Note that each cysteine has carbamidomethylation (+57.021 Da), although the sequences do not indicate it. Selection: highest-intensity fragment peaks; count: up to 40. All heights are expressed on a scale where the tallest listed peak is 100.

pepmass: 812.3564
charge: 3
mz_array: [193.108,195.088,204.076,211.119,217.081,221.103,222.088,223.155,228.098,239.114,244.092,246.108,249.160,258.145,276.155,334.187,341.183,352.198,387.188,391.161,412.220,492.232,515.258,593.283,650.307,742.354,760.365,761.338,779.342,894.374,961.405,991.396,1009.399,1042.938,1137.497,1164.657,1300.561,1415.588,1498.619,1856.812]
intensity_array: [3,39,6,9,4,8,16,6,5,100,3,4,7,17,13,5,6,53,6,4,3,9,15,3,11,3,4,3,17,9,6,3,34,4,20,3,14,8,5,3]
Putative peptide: THIYSGTLM[Oxidation]DYKDDEGTSEEK, 99%
Modifications: oxidation on M9
Molecular formula: C102H155N25O42S
Intensity explained: 79%
Bond coverage: 14 of 20
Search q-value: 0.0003
Organism: Homo sapiens
Stretches of unproven order: T1-H2, S5-T7, L8-M9, S18-E19, E20-K21
Peak labels: a2 = 211.119, int SE = 217.081, b2-H2O = 221.103, int SGT-H2O = 228.098, b2 = 239.114, int SGT = 246.108, y2-H2O = 258.145, y2 = 276.155, b3-H2O = 334.187, b3 = 352.198, y3-H2O = 387.188, y4 = 492.232, b4 = 515.258, y5 = 593.283, y6 = 650.307, b7-H2O = 742.354, b7 = 760.365, y7-H2O = 761.338, y7 = 779.342, y8 = 894.374, y9-H2O = 991.396, y9 = 1009.399, y10 = 1137.497, y11 = 1300.561, y12 = 1415.588, y13-CH4SO = 1498.619, y17-CH4SO = 1856.812

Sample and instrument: Sampled organism(s): Homo sapiens. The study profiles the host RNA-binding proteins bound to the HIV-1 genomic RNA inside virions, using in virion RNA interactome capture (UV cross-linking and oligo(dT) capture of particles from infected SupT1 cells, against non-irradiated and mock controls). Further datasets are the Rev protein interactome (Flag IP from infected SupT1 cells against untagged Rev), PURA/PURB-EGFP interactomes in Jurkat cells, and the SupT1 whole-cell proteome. Sample conditions: strain: SupT1; material: Flag immunoprecipitate from cell lysate. Proteins were cut into peptides with trypsin. Measurements were performed with Q Exactive as the instrument. These are deconvoluted peaks, so an ion of higher charge, the precursor included, can appear at its 1+ m/z.